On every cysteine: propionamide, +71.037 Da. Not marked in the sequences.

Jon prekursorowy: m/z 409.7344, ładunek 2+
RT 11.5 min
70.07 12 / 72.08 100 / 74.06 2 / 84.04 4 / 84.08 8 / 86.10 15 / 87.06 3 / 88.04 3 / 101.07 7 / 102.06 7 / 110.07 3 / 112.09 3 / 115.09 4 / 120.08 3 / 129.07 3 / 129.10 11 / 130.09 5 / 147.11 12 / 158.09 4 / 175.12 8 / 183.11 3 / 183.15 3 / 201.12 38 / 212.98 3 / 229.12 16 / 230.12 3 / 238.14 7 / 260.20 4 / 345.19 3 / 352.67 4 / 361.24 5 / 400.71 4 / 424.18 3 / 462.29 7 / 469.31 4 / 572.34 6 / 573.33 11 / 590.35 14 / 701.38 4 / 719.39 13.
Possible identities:
* VEQTTLK - confident, 99%
Modified residues: none; Monoisotopic mass: 817.4545 Da; Precursor error: -0.3 ppm; Matched intensity: 79%; Backbone bonds with an ion: 6 of 6; Taxon: Bos taurus
Matched peaks:
70.07 12 (?) / 72.08 100 (immonium V) / 74.06 2 (immonium T) / 84.04 4 (immonium E-H2O) / 84.08 8 (immonium K-NH3) / 86.10 15 (immonium L/I) / 87.06 3 (?) / 88.04 3 (?) / 101.07 7 (immonium Q) / 102.06 7 (immonium E) / 110.07 3 (?) / 112.09 3 (?) / 115.09 4 (?) / 120.08 3 (?) / 129.07 3 (?) / 129.10 11 (y1-H2O) / 130.09 5 (y1-NH3) / 147.11 12 (y1) / 158.09 4 (?) / 175.12 8 (?) / 183.11 3 (?) / 183.15 3 (?) / 201.12 38 (a2) / 212.98 3 (?) / 229.12 16 (b2) / 230.12 3 (QT internal) / 238.14 7 (?) / 260.20 4 (y2) / 345.19 3 (?) / 352.67 4 (?) / 361.24 5 (y3) / 400.71 4 (?) / 424.18 3 (?) / 462.29 7 (y4) / 469.31 4 (?) / 572.34 6 (y5-H2O) / 573.33 11 (y5-NH3) / 590.35 14 (y5) / 701.38 4 (y6-H2O) / 719.39 13 (y6).

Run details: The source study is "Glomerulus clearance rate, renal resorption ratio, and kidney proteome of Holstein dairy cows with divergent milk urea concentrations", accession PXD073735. In terms of species, the sample is from Bos taurus. Conditions of this sample: strain: German Holstein; material: kidney cortex and medulla; medium: total mixed ration, 15% crude protein. The proteins had been digested by trypsin. The spectra were recorded on Q Exactive HF.